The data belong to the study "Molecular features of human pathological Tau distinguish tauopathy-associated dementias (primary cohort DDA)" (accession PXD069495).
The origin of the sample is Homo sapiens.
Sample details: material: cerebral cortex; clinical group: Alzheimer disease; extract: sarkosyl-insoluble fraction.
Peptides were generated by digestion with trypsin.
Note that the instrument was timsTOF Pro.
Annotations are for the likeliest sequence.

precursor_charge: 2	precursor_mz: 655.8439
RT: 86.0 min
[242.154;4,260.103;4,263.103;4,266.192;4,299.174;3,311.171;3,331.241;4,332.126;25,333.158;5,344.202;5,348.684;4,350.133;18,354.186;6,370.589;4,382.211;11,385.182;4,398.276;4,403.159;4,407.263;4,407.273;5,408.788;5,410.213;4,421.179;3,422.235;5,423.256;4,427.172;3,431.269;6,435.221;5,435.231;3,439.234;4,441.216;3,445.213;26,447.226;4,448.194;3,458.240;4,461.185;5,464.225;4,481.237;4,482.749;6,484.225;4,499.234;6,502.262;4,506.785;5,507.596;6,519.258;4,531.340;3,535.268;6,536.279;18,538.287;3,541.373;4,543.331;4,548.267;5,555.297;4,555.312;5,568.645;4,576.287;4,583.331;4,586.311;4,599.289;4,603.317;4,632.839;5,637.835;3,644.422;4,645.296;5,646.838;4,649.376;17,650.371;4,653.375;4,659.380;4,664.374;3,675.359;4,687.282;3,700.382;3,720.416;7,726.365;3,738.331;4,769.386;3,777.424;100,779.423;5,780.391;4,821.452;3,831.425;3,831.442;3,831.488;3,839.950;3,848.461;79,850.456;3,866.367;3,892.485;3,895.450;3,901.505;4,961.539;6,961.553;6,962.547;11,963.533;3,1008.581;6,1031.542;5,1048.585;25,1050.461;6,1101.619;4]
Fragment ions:
422.235  y4
536.279  y5 +N
649.376  y6 +L
720.416  y7 +A
777.424  y8 +G
848.461  y9 +A
961.553  y10 +L
1048.585  y11 +S
263.103  b2 +DF
350.133  b3 +S
519.258  y5-NH3
831.442  y9-NH3
1031.542  y11-NH3
332.126  b3-H2O
445.213  b4-H2O
646.838  p-H2O(2+)
299.174  internal ALN
Matches:
#1 DFSLAGALNAGFK [very strong]
Formula: C60H91N15O18
Precursor error: +5.0 ppm
Intensity explained: 50%
Bond coverage: 8 of 12
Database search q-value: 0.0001
Protein's organism: Homo sapiens